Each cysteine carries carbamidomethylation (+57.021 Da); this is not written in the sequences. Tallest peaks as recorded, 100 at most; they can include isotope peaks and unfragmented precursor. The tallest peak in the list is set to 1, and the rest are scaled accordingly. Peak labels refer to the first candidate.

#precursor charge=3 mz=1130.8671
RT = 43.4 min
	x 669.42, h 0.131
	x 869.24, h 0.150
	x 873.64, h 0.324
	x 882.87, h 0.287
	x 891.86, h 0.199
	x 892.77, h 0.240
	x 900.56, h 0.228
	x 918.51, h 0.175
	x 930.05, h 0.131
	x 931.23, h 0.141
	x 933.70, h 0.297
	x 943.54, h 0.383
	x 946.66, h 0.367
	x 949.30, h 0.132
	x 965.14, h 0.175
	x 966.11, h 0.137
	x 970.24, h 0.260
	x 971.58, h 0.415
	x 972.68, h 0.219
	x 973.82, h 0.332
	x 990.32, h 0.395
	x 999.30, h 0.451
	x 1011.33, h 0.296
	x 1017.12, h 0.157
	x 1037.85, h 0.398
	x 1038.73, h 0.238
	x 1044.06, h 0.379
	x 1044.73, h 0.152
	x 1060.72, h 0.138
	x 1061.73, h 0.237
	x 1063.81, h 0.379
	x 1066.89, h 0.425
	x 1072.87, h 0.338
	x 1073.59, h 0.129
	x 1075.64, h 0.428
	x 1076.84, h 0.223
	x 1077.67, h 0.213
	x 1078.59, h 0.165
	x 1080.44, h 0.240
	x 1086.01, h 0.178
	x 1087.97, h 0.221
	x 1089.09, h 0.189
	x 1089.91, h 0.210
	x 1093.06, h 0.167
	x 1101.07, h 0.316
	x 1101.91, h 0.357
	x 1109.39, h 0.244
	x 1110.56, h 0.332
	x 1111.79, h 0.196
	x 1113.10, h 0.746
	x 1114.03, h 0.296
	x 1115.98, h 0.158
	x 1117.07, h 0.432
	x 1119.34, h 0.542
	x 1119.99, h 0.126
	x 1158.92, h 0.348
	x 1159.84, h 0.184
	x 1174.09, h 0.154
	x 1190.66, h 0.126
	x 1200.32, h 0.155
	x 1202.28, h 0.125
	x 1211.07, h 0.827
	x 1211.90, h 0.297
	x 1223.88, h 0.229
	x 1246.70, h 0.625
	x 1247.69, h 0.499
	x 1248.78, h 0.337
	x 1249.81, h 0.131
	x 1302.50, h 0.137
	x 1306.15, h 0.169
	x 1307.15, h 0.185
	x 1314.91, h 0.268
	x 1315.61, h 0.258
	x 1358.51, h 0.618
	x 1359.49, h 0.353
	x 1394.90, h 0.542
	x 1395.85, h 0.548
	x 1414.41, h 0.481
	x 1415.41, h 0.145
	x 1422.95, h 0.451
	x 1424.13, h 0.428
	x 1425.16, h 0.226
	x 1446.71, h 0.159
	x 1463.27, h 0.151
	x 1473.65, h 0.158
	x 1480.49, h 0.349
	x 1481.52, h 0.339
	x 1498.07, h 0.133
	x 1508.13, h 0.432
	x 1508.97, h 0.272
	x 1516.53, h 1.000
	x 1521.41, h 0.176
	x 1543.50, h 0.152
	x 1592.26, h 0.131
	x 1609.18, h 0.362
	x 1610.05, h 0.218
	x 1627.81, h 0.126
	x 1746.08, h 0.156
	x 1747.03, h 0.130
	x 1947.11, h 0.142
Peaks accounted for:
* 946.66 = y8+
* 1075.64 = y9+
* 1190.66 = y10+
* 1394.90 = y12+
* 1508.13 = y13+
* 1746.08 = y15+
* 873.64 = y15++
* 930.05 = y16++
* 973.82 = y17++
* 1037.85 = y18++
* 1211.07 = y21++
* 1314.91 = y23++
* 1358.51 = y24++
* 1422.95 = y25++
* 1480.49 = y26++
* 1044.06 = y28+++
* 900.56 = b8+
* 971.58 = b9+
* 999.30 = b18++
* 1072.87 = b19++
* 1101.07 = b20++
* 1158.92 = b21++
* 1473.65 = b26++
* 1627.81 = b15-H2O+
* 933.70 = b17-H2O++
* 1543.50 = b28-H2O++
* 1609.18 = b29++ or y14+
* 972.68 = b9+ M+1
* 1076.84 = y9+ M+1
* 1395.85 = y12+ M+1
* 1747.03 = y15+ M+1
Sequence: TCVADESHAGCEKSLHTLFGDELCKVASLR (firm, 99%)
Mods: only the fixed ones
Calculated mass: 3389.5802 Da
Precursor error: -0.2 ppm
Bonds covered: 18 of 29
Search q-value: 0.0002
Measured neutral mass: 3389.579 Da

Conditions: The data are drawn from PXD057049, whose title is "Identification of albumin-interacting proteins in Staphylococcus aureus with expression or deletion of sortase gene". Material from Staphylococcus aureus was analysed. Conditions of this sample: genotype: srtA deletion; treatment: albumin bait; extract: albumin pull-down. Proteins were subjected to digestion with trypsin. Instrument: LTQ Orbitrap Elite (fragmentation by CID). Fragment masses are of low resolution, good to about 0.5 m/z.